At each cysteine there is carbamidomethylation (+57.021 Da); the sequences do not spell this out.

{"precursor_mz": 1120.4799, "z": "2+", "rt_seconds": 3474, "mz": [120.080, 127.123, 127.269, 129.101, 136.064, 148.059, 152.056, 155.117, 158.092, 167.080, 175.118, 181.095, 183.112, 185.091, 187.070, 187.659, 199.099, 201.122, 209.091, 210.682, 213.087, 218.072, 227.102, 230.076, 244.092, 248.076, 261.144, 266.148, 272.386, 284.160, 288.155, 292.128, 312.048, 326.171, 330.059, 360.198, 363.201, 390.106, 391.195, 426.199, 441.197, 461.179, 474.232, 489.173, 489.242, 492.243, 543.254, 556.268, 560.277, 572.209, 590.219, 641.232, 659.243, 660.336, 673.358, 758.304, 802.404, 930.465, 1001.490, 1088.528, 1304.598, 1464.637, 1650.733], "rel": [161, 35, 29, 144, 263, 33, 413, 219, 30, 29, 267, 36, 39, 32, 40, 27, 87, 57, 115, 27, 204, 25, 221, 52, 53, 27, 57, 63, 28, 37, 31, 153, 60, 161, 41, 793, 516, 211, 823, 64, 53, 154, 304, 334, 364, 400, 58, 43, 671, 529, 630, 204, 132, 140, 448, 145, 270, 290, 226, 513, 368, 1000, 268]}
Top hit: (-17.03)-QPT(+79.97)VTSVCSESAQELAEGQR
Estimated probability: 99%
Error: -0.5 ppm | Cleavages seen: 15 of 19 | Protein match: PDZ and LIM domain protein 5 (Pdlim5, Q8CI51) | Residues: 206-225 | Protein's organism: Mus musculus | Measured neutral mass: 2238.945 Da
Peak annotations: y_13 (1464.637), b_4-98 (391.195), y_3 (360.198), y_5 (560.277), b_5 (590.219), b_5-18 (572.209), y_10 (1088.528), y_6 (673.358), b_5-98 (492.243), y_12 (1304.598), y_4 (489.242), b_4 (489.173), y_8 (930.465), y_7 (802.404), y_15 (1650.733), y_1 (175.118), y_9 (1001.490), b_3 (390.106), a_4 (461.179), b_3-98 (292.128), b_7-18 (758.304), b_6-18 (659.243), b_2 (209.091), y_5-17 (543.254), int VT (201.122), int EG (187.070), int VT-18 (183.112), a_2 (181.095), int VTS (288.155), y_1-17 (158.092)

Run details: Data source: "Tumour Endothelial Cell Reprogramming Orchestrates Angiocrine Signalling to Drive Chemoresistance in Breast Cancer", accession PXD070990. Sampled organism(s): Mus musculus. The sample: strain: MMTV-PyMT tumour-derived cancer cells; material: cultured tumour epithelial cells; time: 2 days; extract: phosphopeptides (TiO2 enrichment). Proteins were cut into peptides with trypsin. The experiment used Q Exactive as its mass spectrometer.